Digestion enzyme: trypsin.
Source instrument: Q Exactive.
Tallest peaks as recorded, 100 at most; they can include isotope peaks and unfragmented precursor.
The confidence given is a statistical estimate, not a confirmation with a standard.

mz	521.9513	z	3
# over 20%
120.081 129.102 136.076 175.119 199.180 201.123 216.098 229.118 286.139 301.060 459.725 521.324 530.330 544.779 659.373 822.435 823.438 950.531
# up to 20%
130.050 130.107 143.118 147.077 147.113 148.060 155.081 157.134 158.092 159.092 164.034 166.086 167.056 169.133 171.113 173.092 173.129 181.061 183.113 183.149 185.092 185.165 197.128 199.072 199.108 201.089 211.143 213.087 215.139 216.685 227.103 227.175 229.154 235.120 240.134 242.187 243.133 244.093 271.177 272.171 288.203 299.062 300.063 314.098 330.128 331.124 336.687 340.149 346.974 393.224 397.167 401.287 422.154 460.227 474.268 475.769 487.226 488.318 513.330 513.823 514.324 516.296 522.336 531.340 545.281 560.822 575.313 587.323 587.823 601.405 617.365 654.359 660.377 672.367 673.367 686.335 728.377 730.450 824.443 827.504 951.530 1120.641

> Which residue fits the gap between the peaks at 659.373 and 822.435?
The gap comes to 163.062. The residue that fits is tyrosine (Y), residue mass 163.063.

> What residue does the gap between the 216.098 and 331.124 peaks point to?
Gap of 115.026 observed, consistent with residue mass 115.027 for aspartate (D).

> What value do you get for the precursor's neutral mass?
It is 1562.832 Da, since (m/z − 1.00728) × 3 gives that value.

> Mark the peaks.
y_1 175.119
y_2 288.203
y_3 401.287
y_4 530.330
y_5 659.373
y_6 822.435
y_7 950.531
y_7 2+ 475.769
y_9 1120.641
y_9 2+ 560.822
y_10 2+ 617.365
b_2 216.098
b_3 331.124
y_1-NH3 158.092
y_2-NH3 271.177
b_2-NH3 199.072
b_3-NH3 314.098
int DLG 286.139
int YEE 422.154
Imm-Y 136.076
y_5 iso1 660.377
y_6 iso1 823.438
y_6 iso2 824.443
y_7 iso1 951.530

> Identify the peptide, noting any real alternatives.
SQDLGLKYEELLR - confident, 99%